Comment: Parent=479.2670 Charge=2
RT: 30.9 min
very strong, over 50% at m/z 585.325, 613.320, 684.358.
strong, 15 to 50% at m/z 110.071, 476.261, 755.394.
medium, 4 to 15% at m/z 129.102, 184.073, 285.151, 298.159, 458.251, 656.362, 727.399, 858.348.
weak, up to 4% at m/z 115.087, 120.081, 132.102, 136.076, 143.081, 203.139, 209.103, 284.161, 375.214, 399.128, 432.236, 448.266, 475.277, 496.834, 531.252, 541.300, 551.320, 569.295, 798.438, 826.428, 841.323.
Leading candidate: RFATHAAAL [secure, 99%]
Elemental formula: C43H68N14O11
Backbone bonds with an ion: 6 of 8
Taxon: Homo sapiens
Order not fixed by the main ion series: R1-A3
Assigned peaks:
110.071: immonium H
115.087: internal AA-28
120.081: immonium F
132.102: y1
143.081: internal AA
203.139: y2
209.103: internal HA
298.159: b5-18^2+
375.214: b3
448.266: a4
458.251: b4-18
476.261: b4
585.325: a5
613.320: b5
656.362: a6
684.358: b6
727.399: a7
755.394: b7
798.438: a8
826.428: b8

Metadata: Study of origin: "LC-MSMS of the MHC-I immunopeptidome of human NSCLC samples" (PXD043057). The sample was taken from Homo sapiens. Recorded for this sample: material: lung tumor tissue; clinical group: non-small cell lung carcinoma; extract: MHC class I immunoprecipitation (W6/32), eluted peptides. The samples were not digested with a protease. Instrument for these spectra: orbitrap.